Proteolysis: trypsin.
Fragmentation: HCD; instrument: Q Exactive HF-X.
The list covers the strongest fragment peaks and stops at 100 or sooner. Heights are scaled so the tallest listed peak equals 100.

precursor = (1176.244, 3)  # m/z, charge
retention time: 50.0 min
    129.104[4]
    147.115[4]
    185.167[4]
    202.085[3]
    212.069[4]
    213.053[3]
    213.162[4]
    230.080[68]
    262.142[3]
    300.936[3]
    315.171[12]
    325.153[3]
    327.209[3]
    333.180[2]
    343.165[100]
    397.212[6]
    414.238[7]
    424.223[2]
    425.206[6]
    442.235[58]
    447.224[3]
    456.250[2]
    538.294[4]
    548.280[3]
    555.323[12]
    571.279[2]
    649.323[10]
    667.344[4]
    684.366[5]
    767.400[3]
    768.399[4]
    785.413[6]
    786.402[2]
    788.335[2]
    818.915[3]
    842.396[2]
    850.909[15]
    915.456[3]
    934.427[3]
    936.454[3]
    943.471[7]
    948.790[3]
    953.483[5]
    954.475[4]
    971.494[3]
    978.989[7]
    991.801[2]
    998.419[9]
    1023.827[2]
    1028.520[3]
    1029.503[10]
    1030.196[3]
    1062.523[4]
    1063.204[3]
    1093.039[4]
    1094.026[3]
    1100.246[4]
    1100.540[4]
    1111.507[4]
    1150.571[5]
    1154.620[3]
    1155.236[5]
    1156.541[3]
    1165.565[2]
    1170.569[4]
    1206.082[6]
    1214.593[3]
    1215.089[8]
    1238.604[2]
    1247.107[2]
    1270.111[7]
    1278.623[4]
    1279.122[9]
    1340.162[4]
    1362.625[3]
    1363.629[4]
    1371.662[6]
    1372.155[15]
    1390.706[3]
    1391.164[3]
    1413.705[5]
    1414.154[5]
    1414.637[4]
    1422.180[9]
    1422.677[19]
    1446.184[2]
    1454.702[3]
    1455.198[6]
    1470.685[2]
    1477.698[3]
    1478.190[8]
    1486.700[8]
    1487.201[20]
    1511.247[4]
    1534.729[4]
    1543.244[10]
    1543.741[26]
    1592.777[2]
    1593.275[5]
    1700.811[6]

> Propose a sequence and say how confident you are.
DNLVIETWQQDEVAGKPGAINHISM[Oxidation]DTTNADK
Match confidence: very high
Alternative assignments: none

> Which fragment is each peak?
* 129.10 = y1-H2O
* 147.12 = y1
* 185.17 = LV-CO internal
* 202.09 = a2
* 212.07 = b2-H2O
* 213.05 = b2-NH3
* 213.16 = LV internal
* 230.08 = b2
* 262.14 = y2
* 315.17 = a3
* 325.15 = b3-H2O
* 327.21 = NLV internal
* 333.18 = y3
* 343.17 = b3
* 414.24 = a4
* 424.22 = b4-H2O
* 425.21 = b4-NH3
* 442.24 = b4
* 447.22 = y4
* 538.29 = b5-NH3
* 548.28 = y5
* 555.32 = b5
* 649.32 = y6
* 667.34 = b6-NH3
* 684.37 = b6
* 767.40 = b7-H2O
* 785.41 = b7
* 818.92 = y16-CH4SO^2
* 842.40 = y16-NH3^2
* 850.91 = y16^2
* 934.43 = y9-CH4SO
* 943.47 = y18^2
* 953.48 = b8-H2O
* 954.48 = b8-NH3
* 971.49 = b8
* 978.99 = y19^2
* 998.42 = y9
* 1028.52 = y20^2
* 1093.04 = y21^2
* 1111.51 = y10
* 1150.57 = y22^2
* 1170.57 = p-NH3^3
* 1206.08 = y23-NH3^2
* 1214.59 = y23^2
* 1215.09 = y23^2+i
* 1270.11 = y24-NH3^2
* 1278.62 = y24^2
* 1279.12 = y24^2+i
* 1362.63 = y12
* 1363.63 = y12+i
* 1371.66 = y25^2
* 1372.16 = y25^2+i
* 1422.18 = y26^2
* 1422.68 = y26^2+i
* 1454.70 = y27-CH4SO^2
* 1455.20 = y27-CH4SO^2+i
* 1477.70 = y27-H2O^2
* 1478.19 = y27-NH3^2
* 1486.70 = y27^2
* 1487.20 = y27^2+i
* 1511.25 = y28-CH4SO^2
* 1534.73 = y28-NH3^2
* 1543.24 = y28^2
* 1543.74 = y28^2+i
* 1592.78 = y29^2
* 1593.28 = y29^2+i
* 1700.81 = y16

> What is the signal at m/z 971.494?
m/z 971.494 is identified as b8, representing the first 8 residues (DNLVIETW), charge 1+.

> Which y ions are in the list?
y1, y2, y3, y4, y5, y6, y9, y10, y12, y16, y18, y19, y20, y21, y22, y23, y24, y25, y26, y27, y28 and y29.

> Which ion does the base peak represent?
The peak at m/z 343.165 is assigned to b3, which represents the first 3 residues (DNL), charge 1+.